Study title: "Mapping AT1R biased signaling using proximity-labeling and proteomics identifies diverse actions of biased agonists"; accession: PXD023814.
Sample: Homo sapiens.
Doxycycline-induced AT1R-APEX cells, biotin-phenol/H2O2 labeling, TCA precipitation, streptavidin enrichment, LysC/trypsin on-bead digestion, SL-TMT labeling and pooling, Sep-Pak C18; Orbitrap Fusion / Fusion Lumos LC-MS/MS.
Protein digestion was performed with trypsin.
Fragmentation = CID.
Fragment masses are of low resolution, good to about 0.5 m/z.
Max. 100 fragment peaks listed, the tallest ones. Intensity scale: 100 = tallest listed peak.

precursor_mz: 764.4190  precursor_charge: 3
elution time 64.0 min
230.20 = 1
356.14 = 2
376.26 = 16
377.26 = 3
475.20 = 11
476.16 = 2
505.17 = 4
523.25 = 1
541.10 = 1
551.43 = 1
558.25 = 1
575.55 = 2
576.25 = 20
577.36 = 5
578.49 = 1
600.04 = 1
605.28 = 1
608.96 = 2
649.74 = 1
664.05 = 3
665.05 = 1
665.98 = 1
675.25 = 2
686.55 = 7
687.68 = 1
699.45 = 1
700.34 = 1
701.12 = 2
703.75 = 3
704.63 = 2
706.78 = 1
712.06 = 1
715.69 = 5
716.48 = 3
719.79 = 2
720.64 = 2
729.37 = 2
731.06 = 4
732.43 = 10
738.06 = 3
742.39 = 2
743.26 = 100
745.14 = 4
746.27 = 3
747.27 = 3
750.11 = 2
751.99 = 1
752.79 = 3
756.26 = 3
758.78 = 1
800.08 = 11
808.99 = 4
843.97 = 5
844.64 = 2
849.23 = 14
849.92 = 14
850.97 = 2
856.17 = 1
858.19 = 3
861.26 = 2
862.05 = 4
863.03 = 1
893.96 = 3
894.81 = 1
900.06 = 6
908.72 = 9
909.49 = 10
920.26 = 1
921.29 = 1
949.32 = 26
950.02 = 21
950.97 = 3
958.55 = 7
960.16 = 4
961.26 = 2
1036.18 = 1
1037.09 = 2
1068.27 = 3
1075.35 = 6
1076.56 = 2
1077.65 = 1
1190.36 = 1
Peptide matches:
1. [TMT6plex]-TALSETQDPEEVSVTVK[TMT6plex] 0.90
Modifications: a TMT 6/10/11-plex tag on the N-terminus and a TMT 6/10/11-plex tag on K17
Elemental formula: C93[13C]8H169N21[15N]2O36
Calculated monoisotopic mass: 2290.2310 Da
Precursor error: +1.8 ppm
Intensity explained: 34%
Bond coverage: 6 of 16
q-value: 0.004
Protein's organism: Homo sapiens
Neutral mass: 2290.235 Da
Specificity: one end was not made by the enzyme
Residues the ladder does not order: T1-D8, P9-E11, V12-S13
Peak annotations:
| m/z | ion |
|---|---|
| 376.26 | y1 |
| 475.20 | y2 |
| 576.25 | y3 |
| 675.25 | y4 |
| 608.96 | y9^2 |
| 1075.35 | b8 |
| 715.69 | b11^2 |
| 808.99 | b13^2 |
| 908.72 | b15^2 |
| 958.55 | b16^2 |
| 756.26 | b12-18^2 |
| 800.08 | b13-18^2 |
| 849.23 | b14-18^2 |
| 949.32 | b16-18^2 |
| 377.26 | y1 13C |
| 476.16 | y2 13C |
| 577.36 | y3 13C |